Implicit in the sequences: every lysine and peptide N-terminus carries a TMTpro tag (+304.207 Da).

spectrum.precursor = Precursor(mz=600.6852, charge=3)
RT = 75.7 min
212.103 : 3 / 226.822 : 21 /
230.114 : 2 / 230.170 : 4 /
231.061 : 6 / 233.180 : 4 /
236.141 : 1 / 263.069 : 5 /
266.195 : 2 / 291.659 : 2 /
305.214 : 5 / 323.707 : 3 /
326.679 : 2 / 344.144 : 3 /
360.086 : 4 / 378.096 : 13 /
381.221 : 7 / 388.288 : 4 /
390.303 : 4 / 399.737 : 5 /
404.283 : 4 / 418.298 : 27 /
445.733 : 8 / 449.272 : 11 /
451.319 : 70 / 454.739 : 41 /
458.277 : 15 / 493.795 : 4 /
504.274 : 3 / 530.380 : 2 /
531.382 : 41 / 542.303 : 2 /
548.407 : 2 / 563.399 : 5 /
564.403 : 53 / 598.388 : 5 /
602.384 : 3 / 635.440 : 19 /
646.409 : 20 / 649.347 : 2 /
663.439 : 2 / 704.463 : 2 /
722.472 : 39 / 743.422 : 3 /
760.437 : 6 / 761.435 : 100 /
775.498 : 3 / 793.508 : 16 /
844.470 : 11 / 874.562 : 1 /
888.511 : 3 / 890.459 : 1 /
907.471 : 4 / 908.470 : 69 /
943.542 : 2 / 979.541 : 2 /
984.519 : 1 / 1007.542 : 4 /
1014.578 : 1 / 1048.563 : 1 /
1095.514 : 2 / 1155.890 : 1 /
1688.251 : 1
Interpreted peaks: 761.435 b4 | 451.319 y1 | 908.470 b5 | 564.403 y2 | 531.382 b2 | 722.472 y4 | 418.298 b1 | 646.409 b3 | 635.440 y3 | 793.508 y5 | 378.096 internal DDM[+15.9949] | 844.470 b5-CH4SO | 231.061 internal DD | 263.069 internal DM[+15.9949] | 305.214 cleaved tag | 390.303 a1 | 1007.542 b6 | 344.144 internal IDD | 212.103 internal ASA-H2O | 775.498 y5-H2O | 743.422 b4-H2O | 704.463 y4-H2O | 979.541 a6 | 943.542 b6-CH4SO | 230.114 internal ASA | 890.459 b5-H2O | 1014.578 b7-CH4SO | 874.562 y6-H2O
Call: LIDDM[+15.9949]VASALK (firm, 99%)
Modified residues: oxidation on M5 | Theoretical neutral mass: 1799.0360 Da | Error: -1.2 ppm | Explained intensity: 74% | Cleavages seen: 10 of 10 | Source protein: Isocitrate dehydrogenase [NADP] (icdA, Q6MH39) | Residues: 249-259 | Observed mass: 1799.034 Da | Residues whose order the peaks leave open: none

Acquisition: The sample originates from Bdellovibrio bacteriovorus HD100. Experimental condition: strain: HD100 and K-12 MG1655; material: cell pellet; genotype: wild type; medium: Ca/HEPES buffer. Digestion enzyme: trypsin. Mass spectrometer used: Orbitrap Fusion Lumos.